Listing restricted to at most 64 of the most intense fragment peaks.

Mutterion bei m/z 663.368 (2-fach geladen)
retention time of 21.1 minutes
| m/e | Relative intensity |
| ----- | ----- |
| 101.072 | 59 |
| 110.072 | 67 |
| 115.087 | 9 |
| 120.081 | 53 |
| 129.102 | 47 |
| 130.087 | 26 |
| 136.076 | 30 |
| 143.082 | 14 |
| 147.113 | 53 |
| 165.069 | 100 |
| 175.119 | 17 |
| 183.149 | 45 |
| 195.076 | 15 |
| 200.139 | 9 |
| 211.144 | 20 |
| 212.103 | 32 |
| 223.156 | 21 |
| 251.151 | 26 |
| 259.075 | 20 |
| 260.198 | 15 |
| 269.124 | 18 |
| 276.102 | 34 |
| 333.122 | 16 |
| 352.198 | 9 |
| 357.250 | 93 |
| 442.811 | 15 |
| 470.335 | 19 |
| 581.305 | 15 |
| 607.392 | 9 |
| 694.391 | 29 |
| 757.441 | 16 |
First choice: M[Oxidation]QGATTIHLPLK (confidence 0.99)
Mods: oxidation on M1 | Molecular formula: C58H100N16O17S | Calculated mass: 1324.7173 Da | Matched intensity: 56% | Backbone bonds with an ion: 7 of 11 | Precursor neutral mass: 1324.721 Da | Stretches of unproven order: M1-Q2, A4-I7
Identified fragments: 101.072: imm Q; 110.072: imm H; 129.102: y1-H2O; 130.087: y1-NH3; 147.113: y1; 212.103: b2-CH4SO; 259.075: b2-NH3; 260.198: y2; 269.124: b3-CH4SO; 276.102: b2; 333.122: b3; 352.198: int(TIH); 357.250: y3; 470.335: y4; 581.305: b11-H2O 2+; 607.392: y5

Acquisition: Proteolysis: trypsin. Acquired on Q Exactive.